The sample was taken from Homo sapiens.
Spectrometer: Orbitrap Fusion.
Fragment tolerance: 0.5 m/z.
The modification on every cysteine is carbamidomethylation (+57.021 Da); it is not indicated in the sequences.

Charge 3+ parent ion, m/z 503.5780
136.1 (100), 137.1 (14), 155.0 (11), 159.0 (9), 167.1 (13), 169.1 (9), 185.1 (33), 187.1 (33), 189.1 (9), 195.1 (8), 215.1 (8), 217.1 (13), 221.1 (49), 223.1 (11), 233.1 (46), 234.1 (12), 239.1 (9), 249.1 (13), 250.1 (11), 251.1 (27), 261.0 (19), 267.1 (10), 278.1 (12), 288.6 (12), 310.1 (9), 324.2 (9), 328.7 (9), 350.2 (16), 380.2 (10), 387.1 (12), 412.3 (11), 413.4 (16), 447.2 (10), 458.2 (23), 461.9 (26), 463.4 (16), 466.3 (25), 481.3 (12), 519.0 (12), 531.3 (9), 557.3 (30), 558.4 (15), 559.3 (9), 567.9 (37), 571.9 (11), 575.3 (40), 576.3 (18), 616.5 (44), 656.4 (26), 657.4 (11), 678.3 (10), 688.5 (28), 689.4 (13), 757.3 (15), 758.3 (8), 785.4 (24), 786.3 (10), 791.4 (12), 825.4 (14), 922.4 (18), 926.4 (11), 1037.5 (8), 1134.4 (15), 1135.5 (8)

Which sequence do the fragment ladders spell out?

Precursor record: m/z 503.5780 | charge 3+ | neutral mass 1507.712 Da.

y fragments, read from the C-terminus, starting with one water and one proton (19.018):
y? 185.1: +166.1 = unidentified residues
y? 387.1: +202.0 = perhaps A + M, or D + S, or T + T (order unknown)
y? 458.2: +71.1 = A
y? 557.3: +99.1 = V
y? 656.4: +99.1 = V
y? 785.4: +129.0 = E
y? 922.4: +137.0 = H
y? 1037.5: +115.1 = D
y? 1134.4: +96.9 = P
From: last y ion; to: whole peptide (MH+); difference: 374.3 = unidentified residues

Together the steps give [gap 374.3]PDHEVVA[gap 202.0][gap 166.1], with each open stretch written as its mass.

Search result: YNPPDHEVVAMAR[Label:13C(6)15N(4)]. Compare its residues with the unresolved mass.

- YNP: calculated 374.159, observed 374.3
- MA: calculated 202.078, observed 202.0
- R[Label:13C(6)15N(4)]: calculated 166.109, observed 166.1
Whole peptide: calculated 1507.712 Da, measured 1507.712.

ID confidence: 0.99
Peak labels:
- 136.1: Imm-Y
- 167.1: y1-H2O
- 185.1: y1
- 239.1: y2-NH3
- 261.0: b2-NH3
- 278.1: b2
- 328.7: y6 2+
- 387.1: y3
- 458.2: y4
- 461.9: y8 2+
- 557.3: y5
- 558.4: y5 M+1
- 567.9: y10 2+
- 616.5: y11 2+
- 656.4: y6
- 657.4: y6 M+1
- 785.4: y7
- 786.3: y7 M+1
- 922.4: y8
- 1037.5: y9
- 1134.4: y10
- 1135.5: y10 M+1